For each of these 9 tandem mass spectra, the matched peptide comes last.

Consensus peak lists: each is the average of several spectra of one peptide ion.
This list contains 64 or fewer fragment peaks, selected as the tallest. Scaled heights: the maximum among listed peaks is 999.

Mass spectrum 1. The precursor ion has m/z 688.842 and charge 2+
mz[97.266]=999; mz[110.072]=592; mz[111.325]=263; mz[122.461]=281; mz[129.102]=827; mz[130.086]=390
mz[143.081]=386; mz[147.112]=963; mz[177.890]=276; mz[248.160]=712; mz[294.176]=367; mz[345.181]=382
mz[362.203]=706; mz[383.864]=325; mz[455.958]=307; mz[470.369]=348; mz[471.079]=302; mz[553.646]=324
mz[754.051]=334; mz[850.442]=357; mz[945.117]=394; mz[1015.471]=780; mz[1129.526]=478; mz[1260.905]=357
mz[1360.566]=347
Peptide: AAADRLNTSN(deam)NTK [0.85]
Matched intensity: 44%; Bonds covered: 4 of 12
Fragment annotation: [(147.112, "y1"), (248.160, "y2"), (362.203, "y3"), (143.081, "b2"), (1015.471, "b10"), (1129.526, "b11"), (129.102, "y1-H2O"), (130.086, "y1-NH3")]

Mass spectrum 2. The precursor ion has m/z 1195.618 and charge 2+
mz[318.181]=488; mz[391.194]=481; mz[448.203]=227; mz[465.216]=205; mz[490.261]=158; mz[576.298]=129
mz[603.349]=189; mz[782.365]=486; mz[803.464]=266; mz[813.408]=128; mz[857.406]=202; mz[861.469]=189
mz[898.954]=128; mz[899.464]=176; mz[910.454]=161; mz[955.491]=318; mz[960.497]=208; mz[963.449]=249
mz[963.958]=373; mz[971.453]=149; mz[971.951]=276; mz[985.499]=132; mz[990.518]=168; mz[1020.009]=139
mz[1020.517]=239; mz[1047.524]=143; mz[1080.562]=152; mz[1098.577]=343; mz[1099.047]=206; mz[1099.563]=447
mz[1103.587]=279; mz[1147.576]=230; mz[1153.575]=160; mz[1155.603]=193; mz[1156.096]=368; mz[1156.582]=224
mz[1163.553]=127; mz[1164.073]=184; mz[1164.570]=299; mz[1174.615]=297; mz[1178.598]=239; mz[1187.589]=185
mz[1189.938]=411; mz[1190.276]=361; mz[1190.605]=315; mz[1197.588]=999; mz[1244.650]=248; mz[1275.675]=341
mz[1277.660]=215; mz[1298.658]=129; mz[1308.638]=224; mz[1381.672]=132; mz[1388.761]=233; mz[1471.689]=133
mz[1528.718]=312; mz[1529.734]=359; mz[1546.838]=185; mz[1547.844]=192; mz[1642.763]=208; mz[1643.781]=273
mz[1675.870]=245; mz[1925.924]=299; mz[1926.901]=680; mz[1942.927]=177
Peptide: ADDKTAIESALTALETALKGEDK [0.99]
Matched intensity: 19%; Bonds covered: 10 of 22
Fragment annotation: [(448.203, "y4"), (576.298, "y5"), (861.469, "y8"), (990.518, "y9"), (1103.587, "y10"), (1174.615, "y11"), (1275.675, "y12"), (1388.761, "y13"), (1546.838, "y15"), (1675.870, "y16"), (1529.734, "b15"), (898.954, "b18-H2O^2+"), (899.464, "b18-NH3^2+"), (1547.844, "y15 iso1")]

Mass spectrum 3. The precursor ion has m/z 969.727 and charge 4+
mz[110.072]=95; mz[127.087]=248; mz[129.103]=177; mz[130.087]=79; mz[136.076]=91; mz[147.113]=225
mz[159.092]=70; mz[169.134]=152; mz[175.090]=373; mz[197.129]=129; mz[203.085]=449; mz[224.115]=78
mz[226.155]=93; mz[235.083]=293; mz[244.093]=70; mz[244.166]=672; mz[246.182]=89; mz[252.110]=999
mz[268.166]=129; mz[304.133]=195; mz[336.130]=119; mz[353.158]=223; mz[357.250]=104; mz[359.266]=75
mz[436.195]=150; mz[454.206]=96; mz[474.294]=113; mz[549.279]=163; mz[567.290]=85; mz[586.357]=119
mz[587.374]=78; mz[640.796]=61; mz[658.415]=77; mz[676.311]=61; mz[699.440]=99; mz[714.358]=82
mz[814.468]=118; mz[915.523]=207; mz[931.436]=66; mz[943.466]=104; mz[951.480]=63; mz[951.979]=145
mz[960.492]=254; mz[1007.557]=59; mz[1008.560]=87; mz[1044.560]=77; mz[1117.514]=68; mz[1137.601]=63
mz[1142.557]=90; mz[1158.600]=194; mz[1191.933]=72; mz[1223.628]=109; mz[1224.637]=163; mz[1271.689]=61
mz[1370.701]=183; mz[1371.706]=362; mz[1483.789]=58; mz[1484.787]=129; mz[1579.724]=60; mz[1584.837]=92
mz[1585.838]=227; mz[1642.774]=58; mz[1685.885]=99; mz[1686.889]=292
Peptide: AMTPVAWWMLHEETVYKGGDTVTLN(deam)ETDLTQIPK [0.90]
Matched intensity: 36%; Bonds covered: 11 of 33
Fragment annotation: [(147.113, "y1"), (244.166, "y2"), (357.250, "y3"), (586.357, "y5"), (699.440, "y6"), (814.468, "y7"), (915.523, "y8"), (1044.560, "y9"), (951.979, "y33^4+"), (203.085, "b2"), (304.133, "b3"), (129.103, "y1-H2O"), (130.087, "y1-NH3"), (226.155, "y2-H2O"), (1142.557, "y10-NH3"), (175.090, "a2"), (268.166, "int. PVA"), (110.072, "imm(H)"), (136.076, "imm(Y)"), (159.092, "imm(W)")]

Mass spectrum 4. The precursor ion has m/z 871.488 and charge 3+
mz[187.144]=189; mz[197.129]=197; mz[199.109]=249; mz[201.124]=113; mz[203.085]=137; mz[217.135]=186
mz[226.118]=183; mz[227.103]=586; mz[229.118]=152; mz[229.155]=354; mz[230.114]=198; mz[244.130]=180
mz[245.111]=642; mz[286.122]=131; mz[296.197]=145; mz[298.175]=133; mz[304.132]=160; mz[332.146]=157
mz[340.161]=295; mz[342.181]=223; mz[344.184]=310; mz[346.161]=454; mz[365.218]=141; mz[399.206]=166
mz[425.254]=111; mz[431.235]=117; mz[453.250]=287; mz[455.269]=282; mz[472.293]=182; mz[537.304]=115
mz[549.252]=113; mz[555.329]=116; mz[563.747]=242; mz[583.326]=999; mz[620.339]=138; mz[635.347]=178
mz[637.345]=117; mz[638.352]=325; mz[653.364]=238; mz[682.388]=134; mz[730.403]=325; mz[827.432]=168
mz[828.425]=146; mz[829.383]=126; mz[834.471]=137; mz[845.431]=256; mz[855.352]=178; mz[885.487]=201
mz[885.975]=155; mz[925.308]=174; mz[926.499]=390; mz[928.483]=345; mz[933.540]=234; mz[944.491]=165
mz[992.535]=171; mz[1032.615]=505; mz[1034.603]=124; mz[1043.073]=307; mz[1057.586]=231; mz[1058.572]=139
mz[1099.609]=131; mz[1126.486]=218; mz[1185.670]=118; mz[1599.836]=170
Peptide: AMVLLTTLAVADDIKLVDWLQQR [0.99]
Matched intensity: 25%; Bonds covered: 12 of 22
Fragment annotation: [(431.235, "y3"), (845.431, "y6"), (944.491, "y7"), (1057.586, "y8"), (1185.670, "y9"), (1599.836, "y13"), (885.487, "y15^2+"), (992.535, "y17^2+"), (1043.073, "y18^2+"), (1099.609, "y19^2+"), (203.085, "b2"), (730.403, "b7"), (827.432, "y6-H2O"), (926.499, "y7-H2O"), (933.540, "b18-NH3^2+"), (828.425, "y6-H2O iso1"), (885.975, "y15^2+ iso1"), (1058.572, "y8 iso1")]

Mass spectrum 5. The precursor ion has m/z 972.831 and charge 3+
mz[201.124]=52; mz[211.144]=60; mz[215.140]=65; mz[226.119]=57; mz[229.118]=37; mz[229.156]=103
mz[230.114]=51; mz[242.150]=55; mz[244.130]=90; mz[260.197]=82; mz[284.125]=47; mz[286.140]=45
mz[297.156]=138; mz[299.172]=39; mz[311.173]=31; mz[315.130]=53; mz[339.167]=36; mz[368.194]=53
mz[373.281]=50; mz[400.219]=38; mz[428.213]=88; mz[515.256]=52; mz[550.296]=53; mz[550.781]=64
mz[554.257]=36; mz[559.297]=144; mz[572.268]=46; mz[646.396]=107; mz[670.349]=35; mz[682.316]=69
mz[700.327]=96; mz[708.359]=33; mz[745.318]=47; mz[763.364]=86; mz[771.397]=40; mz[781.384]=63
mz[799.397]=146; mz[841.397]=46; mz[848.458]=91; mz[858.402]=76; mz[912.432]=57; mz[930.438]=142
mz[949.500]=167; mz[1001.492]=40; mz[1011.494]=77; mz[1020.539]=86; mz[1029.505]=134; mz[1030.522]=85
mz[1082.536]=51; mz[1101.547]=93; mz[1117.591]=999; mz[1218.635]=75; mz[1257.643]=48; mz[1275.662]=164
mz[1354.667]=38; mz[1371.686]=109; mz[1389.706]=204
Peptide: AGLDAGSGAVMVALNSLNGTPATSDSWLLK [0.99]
Matched intensity: 75%; Bonds covered: 17 of 29
Fragment annotation: [(260.197, "y2"), (373.281, "y3"), (646.396, "y5"), (848.458, "y7"), (949.500, "y8"), (1020.539, "y9"), (1117.591, "y10"), (559.297, "y10^2+"), (1218.635, "y11"), (1275.662, "y12"), (1389.706, "y13"), (242.150, "b3"), (428.213, "b5"), (572.268, "b7"), (700.327, "b9"), (799.397, "b10"), (930.438, "b11"), (1029.505, "b12"), (550.296, "y10-H2O^2+"), (550.781, "y10-NH3^2+"), (1257.643, "y12-H2O"), (1371.686, "y13-H2O"), (339.167, "b4-H2O"), (554.257, "b7-H2O"), (682.316, "b9-H2O"), (781.384, "b10-H2O"), (912.432, "b11-H2O"), (1011.494, "b12-H2O"), (1082.536, "b13-H2O"), (400.219, "a5"), (771.397, "a10"), (201.124, "int. SL"), (229.118, "int. LD"), (286.140, "int. GLD"), (299.172, "int. ALN"), (1030.522, "b12 iso1")]

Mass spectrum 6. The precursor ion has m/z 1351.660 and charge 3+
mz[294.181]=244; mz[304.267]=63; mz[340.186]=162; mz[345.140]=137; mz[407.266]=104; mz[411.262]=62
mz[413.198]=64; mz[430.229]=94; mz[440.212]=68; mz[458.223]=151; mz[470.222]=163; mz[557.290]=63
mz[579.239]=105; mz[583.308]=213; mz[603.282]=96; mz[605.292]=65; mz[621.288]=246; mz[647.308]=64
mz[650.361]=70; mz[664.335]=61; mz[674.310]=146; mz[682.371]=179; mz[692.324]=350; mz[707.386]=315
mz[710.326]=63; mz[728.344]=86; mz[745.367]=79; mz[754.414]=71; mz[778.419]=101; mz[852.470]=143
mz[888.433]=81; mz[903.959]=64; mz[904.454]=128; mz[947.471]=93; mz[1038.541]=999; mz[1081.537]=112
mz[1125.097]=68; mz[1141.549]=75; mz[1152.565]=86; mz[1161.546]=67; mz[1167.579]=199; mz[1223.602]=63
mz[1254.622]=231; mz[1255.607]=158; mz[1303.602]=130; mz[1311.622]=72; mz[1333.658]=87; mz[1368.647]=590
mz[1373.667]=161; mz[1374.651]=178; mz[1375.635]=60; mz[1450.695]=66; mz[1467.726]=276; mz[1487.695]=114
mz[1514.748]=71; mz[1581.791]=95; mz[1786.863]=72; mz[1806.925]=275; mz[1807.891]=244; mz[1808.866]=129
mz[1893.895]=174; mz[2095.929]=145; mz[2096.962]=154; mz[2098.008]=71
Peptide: AASDIYAPVSGEIVAVN(deam)DALSDSPELVNSEPYAGGWIFK [0.98]
Matched intensity: 69%; Bonds covered: 20 of 38
Fragment annotation: [(294.181, "y2"), (407.266, "y3"), (650.361, "y5"), (707.386, "y6"), (778.419, "y7"), (1038.541, "y9"), (1167.579, "y10"), (1254.622, "y11"), (1368.647, "y12"), (1467.726, "y13"), (1806.925, "y16"), (903.959, "y16^2+"), (1893.895, "y17"), (947.471, "y17^2+"), (1255.607, "y23^2+"), (345.140, "b4"), (458.223, "b5"), (621.288, "b6"), (692.324, "b7"), (888.433, "b9"), (1161.546, "b12"), (1373.667, "b14"), (1450.695, "y13-NH3"), (440.212, "b5-H2O"), (603.282, "b6-H2O"), (674.310, "b7-H2O"), (430.229, "a5"), (664.335, "a7"), (340.186, "int. PEL"), (470.222, "int. PVSGE"), (583.308, "int. PVSGEI"), (904.454, "y16^2+ iso1"), (1374.651, "b14 iso1"), (1375.635, "b14 iso2")]

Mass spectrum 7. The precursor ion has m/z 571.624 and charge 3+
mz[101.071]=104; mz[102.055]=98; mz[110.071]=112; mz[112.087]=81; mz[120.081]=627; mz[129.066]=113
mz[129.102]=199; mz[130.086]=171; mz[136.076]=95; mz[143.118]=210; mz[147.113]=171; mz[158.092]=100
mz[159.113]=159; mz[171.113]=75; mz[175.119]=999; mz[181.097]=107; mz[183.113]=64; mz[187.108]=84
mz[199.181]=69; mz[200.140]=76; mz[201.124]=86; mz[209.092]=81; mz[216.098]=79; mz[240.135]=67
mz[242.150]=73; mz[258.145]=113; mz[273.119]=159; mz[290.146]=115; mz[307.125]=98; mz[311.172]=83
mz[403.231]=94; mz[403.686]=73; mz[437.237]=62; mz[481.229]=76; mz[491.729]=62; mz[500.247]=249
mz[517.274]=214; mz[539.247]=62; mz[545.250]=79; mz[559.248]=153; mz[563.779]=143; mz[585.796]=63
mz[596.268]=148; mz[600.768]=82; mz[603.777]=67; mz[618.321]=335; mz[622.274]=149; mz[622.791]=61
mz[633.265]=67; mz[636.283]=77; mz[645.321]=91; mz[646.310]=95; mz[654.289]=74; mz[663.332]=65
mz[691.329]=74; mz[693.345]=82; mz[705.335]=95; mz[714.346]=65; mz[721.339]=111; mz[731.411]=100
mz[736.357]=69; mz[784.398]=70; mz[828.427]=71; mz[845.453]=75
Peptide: AGLSVDGVFNLTNIDR with a sodium ion in place of a proton (+21.982 Da) (unlocalised) [0.99]
Fragment annotation: [(175.119, "y1"), (290.146, "y2"), (403.231, "y3"), (517.274, "y4"), (618.321, "y5"), (731.411, "y6"), (845.453, "y7"), (736.357, "y13^2+"), (129.066, "b2"), (242.150, "b3"), (622.274, "b7"), (158.092, "y1-NH3"), (273.119, "y2-NH3"), (500.247, "y4-NH3"), (828.427, "y7-NH3"), (784.398, "y14-NH3^2+"), (311.172, "b4-H2O"), (101.071, "a2"), (143.118, "int. GL-CO"), (159.113, "int. SV-CO"), (171.113, "int. GL"), (183.113, "int. LS-H2O"), (187.108, "int. SV"), (201.124, "int. LS"), (216.098, "int. TN"), (240.135, "int. GLS-H2O"), (258.145, "int. GLS"), (112.087, "imm(R-NH3)"), (120.081, "imm(F)")]

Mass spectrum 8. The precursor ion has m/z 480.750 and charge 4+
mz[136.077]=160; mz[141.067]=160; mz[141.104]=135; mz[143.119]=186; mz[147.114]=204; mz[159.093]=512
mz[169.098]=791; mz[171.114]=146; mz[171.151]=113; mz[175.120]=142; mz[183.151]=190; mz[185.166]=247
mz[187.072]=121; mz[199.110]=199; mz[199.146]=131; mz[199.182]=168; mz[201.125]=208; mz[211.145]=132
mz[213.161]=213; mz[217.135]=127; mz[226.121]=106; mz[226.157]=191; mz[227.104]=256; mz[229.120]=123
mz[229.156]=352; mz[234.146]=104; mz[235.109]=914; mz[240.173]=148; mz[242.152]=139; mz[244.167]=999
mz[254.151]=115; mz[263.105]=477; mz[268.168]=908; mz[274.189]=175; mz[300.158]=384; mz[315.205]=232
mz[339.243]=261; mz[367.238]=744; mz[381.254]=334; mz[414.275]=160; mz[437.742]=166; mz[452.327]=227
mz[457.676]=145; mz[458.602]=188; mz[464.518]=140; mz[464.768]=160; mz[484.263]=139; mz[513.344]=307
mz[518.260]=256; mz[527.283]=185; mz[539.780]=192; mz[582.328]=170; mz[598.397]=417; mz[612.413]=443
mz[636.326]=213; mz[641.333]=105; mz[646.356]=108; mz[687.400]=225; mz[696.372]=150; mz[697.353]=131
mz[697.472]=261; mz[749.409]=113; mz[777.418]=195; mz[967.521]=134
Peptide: ADLLPEWQAFLHQHSK [0.90]
Matched intensity: 14%; Bonds covered: 8 of 15
Fragment annotation: [(147.114, "y1"), (234.146, "y2"), (636.326, "y5"), (749.409, "y6"), (967.521, "y8"), (484.263, "y8^2+"), (641.333, "y10^2+"), (187.072, "b2"), (300.158, "b3"), (539.780, "y9-NH3^2+"), (159.093, "imm(W)")]

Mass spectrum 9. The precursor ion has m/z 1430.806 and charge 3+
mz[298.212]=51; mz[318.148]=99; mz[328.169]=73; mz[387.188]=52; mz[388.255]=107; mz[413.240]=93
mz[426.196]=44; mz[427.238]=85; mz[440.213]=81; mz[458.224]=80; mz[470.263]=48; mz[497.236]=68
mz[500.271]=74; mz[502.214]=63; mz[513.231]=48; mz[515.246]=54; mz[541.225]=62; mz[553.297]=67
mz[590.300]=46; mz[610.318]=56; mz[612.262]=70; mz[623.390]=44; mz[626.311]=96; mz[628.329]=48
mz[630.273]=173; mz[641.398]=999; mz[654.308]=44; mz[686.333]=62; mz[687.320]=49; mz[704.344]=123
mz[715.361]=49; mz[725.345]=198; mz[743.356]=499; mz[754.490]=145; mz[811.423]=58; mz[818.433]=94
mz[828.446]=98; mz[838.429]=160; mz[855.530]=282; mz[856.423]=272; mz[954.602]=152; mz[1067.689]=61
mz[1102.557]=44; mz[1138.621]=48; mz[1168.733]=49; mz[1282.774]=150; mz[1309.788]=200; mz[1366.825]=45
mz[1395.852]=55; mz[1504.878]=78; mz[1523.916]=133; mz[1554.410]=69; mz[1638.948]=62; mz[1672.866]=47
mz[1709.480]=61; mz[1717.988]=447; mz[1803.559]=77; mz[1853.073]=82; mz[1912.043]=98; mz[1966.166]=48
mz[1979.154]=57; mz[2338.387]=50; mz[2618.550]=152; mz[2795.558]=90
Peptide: AIIDSADGLPMVVYNIPALSGVKLTLDQINTLVTLPGVGALK [0.99]
Matched intensity: 69%; Bonds covered: 21 of 41
Fragment annotation: [(388.255, "y4"), (641.398, "y7"), (754.490, "y8"), (855.530, "y9"), (954.602, "y10"), (1067.689, "y11"), (1168.733, "y12"), (1282.774, "y13"), (1395.852, "y14"), (1523.916, "y15"), (1638.948, "y16"), (1853.073, "y18"), (1966.166, "y19"), (2618.550, "y26"), (1309.788, "y26^2+"), (1554.410, "y30^2+"), (1717.988, "y33^2+"), (298.212, "b3"), (413.240, "b4"), (500.271, "b5"), (686.333, "b7"), (743.356, "b8"), (1672.866, "b16"), (553.297, "b6-H2O"), (725.345, "b8-H2O"), (838.429, "b9-H2O"), (715.361, "a8"), (328.169, "int. PMV"), (387.188, "int. IDSA"), (427.238, "int. PMVV"), (458.224, "int. TLDQ"), (470.263, "int. LDQI"), (590.300, "int. PMVVY"), (704.344, "int. PMVVYN")]

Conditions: This one is from Escherichia coli. Fragmentation by HCD.